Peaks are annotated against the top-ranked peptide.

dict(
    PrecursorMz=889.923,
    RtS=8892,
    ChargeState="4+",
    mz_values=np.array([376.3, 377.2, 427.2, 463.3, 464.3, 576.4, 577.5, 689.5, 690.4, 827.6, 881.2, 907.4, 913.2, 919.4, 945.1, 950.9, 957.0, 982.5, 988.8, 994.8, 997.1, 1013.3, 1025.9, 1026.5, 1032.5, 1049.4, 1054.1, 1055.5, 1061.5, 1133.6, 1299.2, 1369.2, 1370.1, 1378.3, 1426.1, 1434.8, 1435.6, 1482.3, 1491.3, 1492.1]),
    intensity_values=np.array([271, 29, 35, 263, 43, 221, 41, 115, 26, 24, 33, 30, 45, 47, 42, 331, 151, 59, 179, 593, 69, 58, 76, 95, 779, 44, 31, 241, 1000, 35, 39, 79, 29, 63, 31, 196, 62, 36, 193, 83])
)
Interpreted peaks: [(376.3, "y1"), (377.2, "y1 13C"), (463.3, "y2"), (464.3, "y2 13C"), (576.4, "y3"), (577.5, "y3 13C"), (689.5, "y4"), (690.4, "y4 13C"), (988.8, "b17-NH3 2+ or y27 3+"), (997.1, "b17 2+"), (1054.1, "b19 2+"), (1299.2, "b25 2+"), (1369.2, "b27-H2O 2+"), (1378.3, "b27 2+"), (1434.8, "b28 2+"), (1482.3, "b29-H2O 2+"), (1491.3, "b29 2+")]
Hits:
#1 ESESC[Carbamidomethyl]DC[Carbamidomethyl]LQGFQLTHSLGGGTGSGMGTLLISK[TMT6plex]	90%
Mods: carbamidomethylation on C5, carbamidomethylation on C7 and a TMT 6/10/11-plex tag on K32
Formula: C145[13C]4H243N40[15N]O53S3
Calculated monoisotopic mass: 3555.6847 Da
Share of listed intensity explained: 33%
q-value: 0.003
Stretches of unproven order: E1-L17, G20-M25, G26-T27

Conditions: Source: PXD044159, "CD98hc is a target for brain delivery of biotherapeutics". Sample source (organism): Homo sapiens. Proteolysis was carried out with trypsin. Which instrument and fragmentation? Orbitrap Fusion and CID. Expect fragment mass errors of up to 0.5 m/z.